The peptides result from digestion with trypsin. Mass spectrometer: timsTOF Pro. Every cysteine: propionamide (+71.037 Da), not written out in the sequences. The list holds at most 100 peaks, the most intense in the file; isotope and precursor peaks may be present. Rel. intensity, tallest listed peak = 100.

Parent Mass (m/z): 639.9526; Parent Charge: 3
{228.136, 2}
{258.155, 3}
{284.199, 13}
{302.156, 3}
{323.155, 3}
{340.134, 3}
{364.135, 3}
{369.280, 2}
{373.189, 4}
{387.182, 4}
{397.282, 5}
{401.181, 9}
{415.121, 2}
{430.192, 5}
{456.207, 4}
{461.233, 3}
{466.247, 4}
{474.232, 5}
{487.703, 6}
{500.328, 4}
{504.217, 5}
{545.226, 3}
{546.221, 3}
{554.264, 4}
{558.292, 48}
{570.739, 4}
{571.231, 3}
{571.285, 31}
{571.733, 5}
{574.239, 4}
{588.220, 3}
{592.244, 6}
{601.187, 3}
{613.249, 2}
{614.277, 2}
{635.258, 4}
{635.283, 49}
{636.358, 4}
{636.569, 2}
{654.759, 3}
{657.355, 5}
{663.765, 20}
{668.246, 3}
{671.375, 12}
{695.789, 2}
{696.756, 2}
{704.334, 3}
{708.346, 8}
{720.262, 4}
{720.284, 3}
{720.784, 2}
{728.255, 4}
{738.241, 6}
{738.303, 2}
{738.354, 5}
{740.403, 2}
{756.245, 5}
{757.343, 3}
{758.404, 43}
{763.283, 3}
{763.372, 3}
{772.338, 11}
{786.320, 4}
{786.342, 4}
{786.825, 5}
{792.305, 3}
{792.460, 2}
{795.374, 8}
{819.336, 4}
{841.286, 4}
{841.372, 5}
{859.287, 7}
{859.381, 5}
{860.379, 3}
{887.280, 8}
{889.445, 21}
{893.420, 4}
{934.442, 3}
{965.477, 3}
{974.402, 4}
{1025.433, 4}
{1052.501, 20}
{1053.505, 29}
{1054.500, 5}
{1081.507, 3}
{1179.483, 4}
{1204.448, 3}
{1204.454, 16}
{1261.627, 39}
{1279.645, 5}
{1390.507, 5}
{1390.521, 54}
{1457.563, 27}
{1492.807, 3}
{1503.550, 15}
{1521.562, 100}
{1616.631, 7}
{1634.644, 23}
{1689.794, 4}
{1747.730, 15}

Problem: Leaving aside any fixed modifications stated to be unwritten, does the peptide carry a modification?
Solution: Yes, as follows: oxidation on M16.

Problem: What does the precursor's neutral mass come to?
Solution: Subtract 1.00728 from the m/z and multiply the result by 3: 1916.836 Da.

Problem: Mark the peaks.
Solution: 258.16 [y2-CH4SO], 284.20 [b3], 302.16 [internal-IMG], 397.28 [b4], 430.19 [y7++], 474.23 [y4-CH4SO], 487.70 [y8++], 571.29 [y5-CH4SO], 635.28 [y5], 708.35 [y6-CH4SO], 772.34 [y6], 795.37 [y7-CH4SO], 841.37 [y7-H2O], 859.38 [y7], 860.38 [y7 M+1], 974.40 [y8], 1025.43 [y9-CH4SO], 1204.45 [y10], 1390.52 [y12], 1457.56 [y13-CH4SO], 1503.55 [y13-H2O], 1521.56 [y13], 1616.63 [y14-H2O], 1634.64 [y14], 1747.73 [y15]

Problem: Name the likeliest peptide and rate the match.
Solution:
* GIIIMGEDDDSHPSEM[Oxidation]R, probability 99%

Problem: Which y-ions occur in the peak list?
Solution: y5, y6, y7, y8, y10, y12, y13, y14 and y15.

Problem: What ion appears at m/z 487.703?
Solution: m/z 487.703 is assigned as y8++, that is, the last 8 residues (DSHPSEMR), charge 2+.

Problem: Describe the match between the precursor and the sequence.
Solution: The error is +6.0 ppm relative to the theoretical m/z of 639.9488.